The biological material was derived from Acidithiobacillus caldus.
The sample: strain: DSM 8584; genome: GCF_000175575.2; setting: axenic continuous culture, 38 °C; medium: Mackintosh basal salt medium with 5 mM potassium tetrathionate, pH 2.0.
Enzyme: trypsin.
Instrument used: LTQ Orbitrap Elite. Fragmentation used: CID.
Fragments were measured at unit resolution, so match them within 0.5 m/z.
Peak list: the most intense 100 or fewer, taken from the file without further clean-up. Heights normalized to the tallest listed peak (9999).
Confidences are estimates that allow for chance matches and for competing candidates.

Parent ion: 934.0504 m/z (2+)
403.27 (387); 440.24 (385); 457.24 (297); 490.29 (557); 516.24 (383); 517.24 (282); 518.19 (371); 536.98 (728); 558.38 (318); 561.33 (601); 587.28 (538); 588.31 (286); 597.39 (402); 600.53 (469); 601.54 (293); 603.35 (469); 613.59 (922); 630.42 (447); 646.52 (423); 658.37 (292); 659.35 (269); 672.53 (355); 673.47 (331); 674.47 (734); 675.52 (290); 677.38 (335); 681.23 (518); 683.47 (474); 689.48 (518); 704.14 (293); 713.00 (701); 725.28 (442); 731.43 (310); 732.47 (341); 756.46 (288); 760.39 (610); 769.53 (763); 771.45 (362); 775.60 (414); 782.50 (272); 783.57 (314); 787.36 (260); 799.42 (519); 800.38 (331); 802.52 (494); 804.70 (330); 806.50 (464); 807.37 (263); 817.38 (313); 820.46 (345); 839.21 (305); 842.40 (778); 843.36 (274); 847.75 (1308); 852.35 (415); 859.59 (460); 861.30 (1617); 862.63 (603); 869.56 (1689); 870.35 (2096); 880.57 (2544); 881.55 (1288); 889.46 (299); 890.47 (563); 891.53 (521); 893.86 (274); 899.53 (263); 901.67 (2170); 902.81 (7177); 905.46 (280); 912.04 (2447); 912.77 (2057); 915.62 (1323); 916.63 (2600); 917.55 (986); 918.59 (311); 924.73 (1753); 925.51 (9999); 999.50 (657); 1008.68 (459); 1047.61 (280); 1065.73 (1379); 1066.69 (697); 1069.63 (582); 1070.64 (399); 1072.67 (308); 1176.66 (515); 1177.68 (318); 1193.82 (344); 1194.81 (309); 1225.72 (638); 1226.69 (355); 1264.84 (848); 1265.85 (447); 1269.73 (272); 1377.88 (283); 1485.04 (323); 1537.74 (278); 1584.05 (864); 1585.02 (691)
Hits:
#1 AIAYALAQGKPSVTLVHK (confidence 99%)
Share of listed intensity explained: 33%
Cleavages seen: 10 of 17
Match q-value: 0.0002
Stretches of unproven order: A1-A5, S12-L15
Marked peaks:
490.29,b5
603.35,b6
646.52,a7
674.47,b7
675.52,b7 isotope
783.57,y7
802.52,b8
859.59,b9
861.30,b17^2
862.63,y8-H2O
880.57,y8
881.55,y8 isotope
925.51,p-H2O^2
1008.68,y9
1047.61,y10-H2O
1065.73,y10
1193.82,y11
1194.81,y11 isotope
1264.84,y12
1265.85,y12 isotope
1377.88,y13
1485.04,b15
1584.05,b16
1585.02,b16 isotope